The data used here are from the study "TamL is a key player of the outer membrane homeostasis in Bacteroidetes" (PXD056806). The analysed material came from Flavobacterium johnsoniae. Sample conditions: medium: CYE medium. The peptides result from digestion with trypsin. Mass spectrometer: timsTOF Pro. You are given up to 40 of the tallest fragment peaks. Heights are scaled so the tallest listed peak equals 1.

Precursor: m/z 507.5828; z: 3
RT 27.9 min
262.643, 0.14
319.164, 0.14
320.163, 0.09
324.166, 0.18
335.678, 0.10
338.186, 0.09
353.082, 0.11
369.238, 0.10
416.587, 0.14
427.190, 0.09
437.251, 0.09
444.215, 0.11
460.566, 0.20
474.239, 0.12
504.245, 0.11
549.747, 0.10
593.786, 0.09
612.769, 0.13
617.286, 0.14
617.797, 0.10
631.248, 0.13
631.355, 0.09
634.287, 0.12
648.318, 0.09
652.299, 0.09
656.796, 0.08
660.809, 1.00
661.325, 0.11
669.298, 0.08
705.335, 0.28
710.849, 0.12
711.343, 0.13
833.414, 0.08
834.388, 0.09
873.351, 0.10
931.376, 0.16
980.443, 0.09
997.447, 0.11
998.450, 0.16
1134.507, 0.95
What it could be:
- TVSVHYEGSLEN[Deamidated]GK (prob. 95%)
Modified residues: deamidation on N12 | Precursor error: +7.3 ppm | Matched intensity: 50% | Bonds covered: 8 of 13 | Neutral mass: 1519.727 Da | Residues whose order the peaks leave open: T1-V2, S9-E11, N12-K14
Peaks accounted for:
660.809  y12++
1134.507  y10
705.335  y7
324.166  internal-SVH
262.643  b5++
617.286  y11++
319.164  y3
997.447  y9
648.318  y6
652.299  y12-NH3++
834.388  y8